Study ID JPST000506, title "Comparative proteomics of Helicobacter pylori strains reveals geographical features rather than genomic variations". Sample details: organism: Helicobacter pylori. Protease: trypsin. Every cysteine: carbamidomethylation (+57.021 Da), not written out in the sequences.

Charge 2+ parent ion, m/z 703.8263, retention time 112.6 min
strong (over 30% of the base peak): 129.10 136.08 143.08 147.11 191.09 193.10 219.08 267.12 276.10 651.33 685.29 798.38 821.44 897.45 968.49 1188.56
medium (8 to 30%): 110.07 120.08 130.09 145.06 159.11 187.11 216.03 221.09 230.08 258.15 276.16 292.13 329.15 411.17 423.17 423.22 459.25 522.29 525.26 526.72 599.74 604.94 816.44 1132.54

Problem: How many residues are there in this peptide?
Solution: Its length is 13 residues.

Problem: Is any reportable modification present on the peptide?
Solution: Negative.

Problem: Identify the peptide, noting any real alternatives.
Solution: SMGYAVICGGYTK (confident, 99%)

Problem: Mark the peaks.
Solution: 798.38 [y7]; 685.29 [y6]; 968.49 [y9]; 897.45 [y8]; 136.08 [imm. Y]; 276.10 [b3]; 191.09 [a2]; 129.10 [y1-H2O]; 1188.56 [y11]; 147.11 [y1]; 219.08 [b2]; 193.10 [internal GY-CO]; 130.09 [y1-NH3]; 292.13 [internal GYA]; 525.26 [y5]; 221.09 [internal GY]; 423.17 [internal MGYA]

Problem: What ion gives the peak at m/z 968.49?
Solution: At m/z 968.49: y9, corresponding to the last 9 residues (AVICGGYTK), charge 1+.

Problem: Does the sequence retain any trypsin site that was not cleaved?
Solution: Zero.